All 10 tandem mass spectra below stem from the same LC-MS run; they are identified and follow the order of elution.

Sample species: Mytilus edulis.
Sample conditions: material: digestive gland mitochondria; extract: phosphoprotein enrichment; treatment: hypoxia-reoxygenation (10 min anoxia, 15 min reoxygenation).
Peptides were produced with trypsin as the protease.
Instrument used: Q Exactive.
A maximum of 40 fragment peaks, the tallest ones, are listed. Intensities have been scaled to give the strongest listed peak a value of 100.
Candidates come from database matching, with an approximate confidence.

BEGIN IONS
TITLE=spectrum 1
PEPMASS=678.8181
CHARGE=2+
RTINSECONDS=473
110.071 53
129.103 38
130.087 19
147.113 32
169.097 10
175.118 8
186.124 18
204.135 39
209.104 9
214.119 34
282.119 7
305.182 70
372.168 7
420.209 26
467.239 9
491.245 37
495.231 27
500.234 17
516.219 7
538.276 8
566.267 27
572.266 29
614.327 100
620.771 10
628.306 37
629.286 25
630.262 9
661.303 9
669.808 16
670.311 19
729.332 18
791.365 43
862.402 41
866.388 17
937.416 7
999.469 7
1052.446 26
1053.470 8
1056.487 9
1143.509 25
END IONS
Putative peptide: VNSGHAYHADTGK
Estimated confidence: confident, 99%
Molecular formula: C57H85N19O20; Monoisotopic mass: 1355.6218 Da; Protein: EP protein (Q6UQ16); Species: Mytilus edulis
Interpreted peaks:
147.113  y1
204.135  y2
305.182  y3
420.209  y4
491.245  y5
628.306  y6
791.365  y7
862.402  y8
999.469  y9
500.234  y9++
1056.487  y10
1143.509  y11
572.266  y11++
629.286  y12++
214.119  b2
495.231  b5
566.267  b6
729.332  b7
866.388  b8
937.416  b9
1052.446  b10
129.103  y1-H2O
130.087  y1-NH3
620.771  y12-NH3++
186.124  a2
467.239  a5
538.276  a6
669.808  precursor-H2O++
670.311  precursor-NH3++
209.104  int HA
282.119  int SGH
372.168  int HAY
110.071  Imm-H

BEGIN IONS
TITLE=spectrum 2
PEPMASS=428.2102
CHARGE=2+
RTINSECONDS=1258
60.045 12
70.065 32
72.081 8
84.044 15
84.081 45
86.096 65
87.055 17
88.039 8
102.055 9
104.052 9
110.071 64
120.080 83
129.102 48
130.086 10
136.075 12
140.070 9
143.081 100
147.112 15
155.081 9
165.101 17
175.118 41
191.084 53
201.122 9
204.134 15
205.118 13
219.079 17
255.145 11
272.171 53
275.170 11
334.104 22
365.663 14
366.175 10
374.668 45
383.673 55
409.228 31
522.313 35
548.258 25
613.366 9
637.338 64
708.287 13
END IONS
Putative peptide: SMDIHPR
Estimated confidence: confident, 99%
Molecular formula: C35H58N12O11S; Monoisotopic mass: 854.4069 Da
Interpreted peaks:
175.118  y1
272.171  y2
409.228  y3
522.313  y4
637.338  y5
219.079  b2
334.104  b3
255.145  y2-NH3
60.045  a1
191.084  a2
366.175  int DIH
70.065  Imm-P
86.096  Imm-L/I
88.039  Imm-D
104.052  Imm-M
110.071  Imm-H

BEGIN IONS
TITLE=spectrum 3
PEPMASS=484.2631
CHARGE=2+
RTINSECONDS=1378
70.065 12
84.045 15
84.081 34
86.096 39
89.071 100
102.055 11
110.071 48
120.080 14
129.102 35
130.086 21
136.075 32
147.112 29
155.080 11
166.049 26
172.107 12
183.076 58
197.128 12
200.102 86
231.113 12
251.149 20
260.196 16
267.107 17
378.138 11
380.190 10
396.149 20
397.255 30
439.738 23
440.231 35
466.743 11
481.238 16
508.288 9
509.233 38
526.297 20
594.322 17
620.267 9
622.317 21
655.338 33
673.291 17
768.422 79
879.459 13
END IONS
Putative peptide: AQLEEHLK
Estimated confidence: confident, 99%
Molecular formula: C42H70N12O14; Monoisotopic mass: 966.5134 Da; Protein: fatty acid amide hydrolase (MEDL_43801, A0A8S3TKX3); Species: Mytilus edulis
Interpreted peaks:
147.112  y1
260.196  y2
397.255  y3
526.297  y4
655.338  y5
768.422  y6
200.102  b2
129.102  y1-H2O
130.086  y1-NH3
508.288  y4-H2O
879.459  y7-NH3
439.738  y7-H2O++
440.231  y7-NH3++
183.076  b2-NH3
172.107  a2
251.149  int HL
267.107  int EH
378.138  int EEH-H2O
380.190  int EHL
396.149  int EEH
509.233  int LEEH
84.045  Imm-E-H2O
84.081  Imm-K-NH3
86.096  Imm-L/I
102.055  Imm-E
110.071  Imm-H

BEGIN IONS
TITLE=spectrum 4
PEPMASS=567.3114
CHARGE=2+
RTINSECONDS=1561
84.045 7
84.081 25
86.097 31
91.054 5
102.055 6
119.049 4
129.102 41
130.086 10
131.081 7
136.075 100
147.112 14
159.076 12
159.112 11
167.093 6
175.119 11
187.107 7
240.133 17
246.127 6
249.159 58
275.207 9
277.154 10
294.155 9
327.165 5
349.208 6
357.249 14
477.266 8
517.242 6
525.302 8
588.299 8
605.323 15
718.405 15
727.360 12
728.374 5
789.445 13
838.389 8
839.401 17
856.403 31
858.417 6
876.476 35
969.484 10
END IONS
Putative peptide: ASVSAIQQTTK
Estimated confidence: confident, 99%
Molecular formula: C47H84N14O18; Monoisotopic mass: 1132.6088 Da
Interpreted peaks:
147.112  y1
349.208  y3
477.266  y4
605.323  y5
718.405  y6
789.445  y7
876.476  y8
159.076  b2
129.102  y1-H2O
130.086  y1-NH3
588.299  y5-NH3
240.133  b3-H2O
327.165  b4-H2O
131.081  a2
84.045  Imm-Q-NH3
84.081  Imm-K-NH3
86.097  Imm-L/I

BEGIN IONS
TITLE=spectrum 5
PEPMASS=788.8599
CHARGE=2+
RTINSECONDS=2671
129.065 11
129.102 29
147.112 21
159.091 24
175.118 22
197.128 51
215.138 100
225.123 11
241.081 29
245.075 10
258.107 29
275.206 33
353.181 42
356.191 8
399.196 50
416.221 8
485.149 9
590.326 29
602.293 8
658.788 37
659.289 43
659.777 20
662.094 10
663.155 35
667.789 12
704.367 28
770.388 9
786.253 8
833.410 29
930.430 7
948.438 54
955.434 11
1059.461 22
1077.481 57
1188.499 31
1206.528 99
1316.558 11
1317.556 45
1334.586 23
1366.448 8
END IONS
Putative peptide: EIQEEDENWEKK
Estimated confidence: confident, 99%
Molecular formula: C67H101N17O27; Monoisotopic mass: 1575.7053 Da; Protein: Vacuolar protein sorting-associated protein 35 (MEDL_10912, A0A8S3QNE7); Species: Mytilus edulis
Interpreted peaks:
147.112  y1
275.206  y2
590.326  y4
704.367  y5
833.410  y6
948.438  y7
1077.481  y8
1206.528  y9
1334.586  y10
667.789  y10++
129.102  y1-H2O
930.430  y7-H2O
1059.461  y8-H2O
1188.499  y9-H2O
1316.558  y10-H2O
1317.556  y10-NH3
658.788  y10-H2O++
225.123  b2-H2O
353.181  b3-H2O
215.138  a2
245.075  int ED
258.107  int QE
159.091  Imm-W
659.289  y10-H2O++ M+1

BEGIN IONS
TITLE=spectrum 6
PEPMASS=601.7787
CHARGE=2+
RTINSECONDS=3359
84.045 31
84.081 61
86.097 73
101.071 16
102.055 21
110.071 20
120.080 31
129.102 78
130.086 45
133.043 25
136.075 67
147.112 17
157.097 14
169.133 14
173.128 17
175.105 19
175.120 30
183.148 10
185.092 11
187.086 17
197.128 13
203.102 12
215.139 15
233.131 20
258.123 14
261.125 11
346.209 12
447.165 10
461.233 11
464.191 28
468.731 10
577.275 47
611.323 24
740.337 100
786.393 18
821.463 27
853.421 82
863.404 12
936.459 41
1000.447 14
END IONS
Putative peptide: TTM[+15.9949]LYIC[+57.0215]ER
Estimated confidence: confident, 99%
Molecular formula: C50H83N13O17S2; Monoisotopic mass: 1201.5471 Da
Interpreted peaks:
175.120  y1
464.191  y3
577.275  y4
740.337  y5
853.421  y6
1000.447  y7
203.102  b2
447.165  y3-NH3
936.459  y7-CH4SO
185.092  b2-H2O
175.105  a2
233.131  int M[+15.9949]L-CO
261.125  int M[+15.9949]L
84.045  Imm-E-H2O
86.097  Imm-L/I
102.055  Imm-E
133.043  Imm-C(cam)
136.075  Imm-Y

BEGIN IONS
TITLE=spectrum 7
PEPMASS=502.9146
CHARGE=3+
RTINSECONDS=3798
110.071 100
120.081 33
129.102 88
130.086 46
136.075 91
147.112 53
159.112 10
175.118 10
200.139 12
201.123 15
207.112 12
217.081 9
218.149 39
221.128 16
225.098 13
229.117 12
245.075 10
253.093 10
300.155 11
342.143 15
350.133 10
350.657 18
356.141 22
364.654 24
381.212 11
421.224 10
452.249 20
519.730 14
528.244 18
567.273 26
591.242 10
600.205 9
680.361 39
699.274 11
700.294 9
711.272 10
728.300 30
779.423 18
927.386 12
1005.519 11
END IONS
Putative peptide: KDEMSHVIDAYAK
Estimated confidence: confident, 99%
Molecular formula: C65H103N17O22S; Monoisotopic mass: 1505.7184 Da
Interpreted peaks:
147.112  y1
218.149  y2
381.212  y3
452.249  y4
567.273  y5
680.361  y6
779.423  y7
591.242  b5
728.300  b6
364.654  b6++
528.244  b9++
129.102  y1-H2O
130.086  y1-NH3
200.139  y2-H2O
201.123  y2-NH3
356.141  b3-NH3
711.272  b6-NH3
519.730  b9-NH3++
217.081  int DE-CO
225.098  int SH
229.117  int ID
245.075  int DE
300.155  int IDA
350.133  int DAY
110.071  Imm-H
136.075  Imm-Y

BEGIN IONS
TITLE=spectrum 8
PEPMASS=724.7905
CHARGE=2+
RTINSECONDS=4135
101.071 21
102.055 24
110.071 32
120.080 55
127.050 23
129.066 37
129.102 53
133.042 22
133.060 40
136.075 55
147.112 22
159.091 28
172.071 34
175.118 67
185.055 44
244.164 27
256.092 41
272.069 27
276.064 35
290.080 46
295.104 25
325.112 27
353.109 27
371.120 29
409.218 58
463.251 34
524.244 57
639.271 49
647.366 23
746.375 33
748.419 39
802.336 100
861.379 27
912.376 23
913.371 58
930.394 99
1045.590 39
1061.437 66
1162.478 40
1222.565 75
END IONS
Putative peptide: GNDTMQYDDFSR
Estimated confidence: confident, 99%
Molecular formula: C59H85N17O24S; Monoisotopic mass: 1447.5674 Da
Interpreted peaks:
175.118  y1
409.218  y3
524.244  y4
639.271  y5
802.336  y6
930.394  y7
1061.437  y8
1162.478  y9
172.071  b2
912.376  y7-H2O
913.371  y7-NH3
371.120  b4-NH3
101.071  Imm-Q
120.080  Imm-F
136.075  Imm-Y
Likely also present: EC[+57.0215]NPSLTAITGGTK/2 at m/z 724.86, with y1 147.112, b2 290.080, y5 463.251, y7 647.366, y8 748.419, y11 1045.590

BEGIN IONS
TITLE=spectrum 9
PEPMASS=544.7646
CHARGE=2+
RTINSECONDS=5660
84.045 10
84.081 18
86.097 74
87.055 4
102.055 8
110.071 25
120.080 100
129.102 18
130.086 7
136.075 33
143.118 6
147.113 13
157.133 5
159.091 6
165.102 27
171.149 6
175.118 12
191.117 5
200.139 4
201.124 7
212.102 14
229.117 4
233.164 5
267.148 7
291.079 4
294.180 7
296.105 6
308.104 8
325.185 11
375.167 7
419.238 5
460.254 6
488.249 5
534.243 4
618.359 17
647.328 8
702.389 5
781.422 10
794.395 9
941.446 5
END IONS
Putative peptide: FC[+57.0215]YPNIFK
Estimated confidence: confident, 99%
Molecular formula: C53H73N11O12S; Monoisotopic mass: 1087.5161 Da; Protein: MTCH (MEDL_12121, A0A8S3QQS7); Species: Mytilus edulis
Interpreted peaks:
147.113  y1
294.180  y2
618.359  y5
781.422  y6
941.446  y7
308.104  b2
129.102  y1-H2O
130.086  y1-NH3
212.102  int PN
325.185  int PNI
375.167  int YPN
488.249  int YPNI
84.081  Imm-K-NH3
86.097  Imm-L/I
87.055  Imm-N
120.080  Imm-F
136.075  Imm-Y

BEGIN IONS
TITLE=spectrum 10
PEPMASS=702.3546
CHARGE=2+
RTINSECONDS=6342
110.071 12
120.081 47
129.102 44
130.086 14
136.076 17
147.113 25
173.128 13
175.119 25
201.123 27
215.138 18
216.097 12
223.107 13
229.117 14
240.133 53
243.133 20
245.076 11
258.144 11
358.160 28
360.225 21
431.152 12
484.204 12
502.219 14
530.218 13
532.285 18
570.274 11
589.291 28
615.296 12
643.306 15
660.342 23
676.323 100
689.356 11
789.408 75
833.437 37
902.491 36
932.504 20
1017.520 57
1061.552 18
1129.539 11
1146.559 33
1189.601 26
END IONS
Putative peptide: GSLEDLLSNDNVK
Estimated confidence: confident, 99%
Molecular formula: C58H98N16O24; Monoisotopic mass: 1402.6940 Da; Protein: Guanylate cyclase (MEDL_20073, A0A8S3RGD5); Species: Mytilus edulis
Interpreted peaks:
147.113  y1
360.225  y3
589.291  y5
676.323  y6
789.408  y7
902.491  y8
1017.520  y9
1146.559  y10
258.144  b3
615.296  b6
129.102  y1-H2O
130.086  y1-NH3
1129.539  y10-NH3
240.133  b3-H2O
484.204  b5-H2O
173.128  int SL-CO
201.123  int SL
215.138  int LE-CO
229.117  int DL
243.133  int LE
245.076  int ED
358.160  int LED
431.152  int SNDN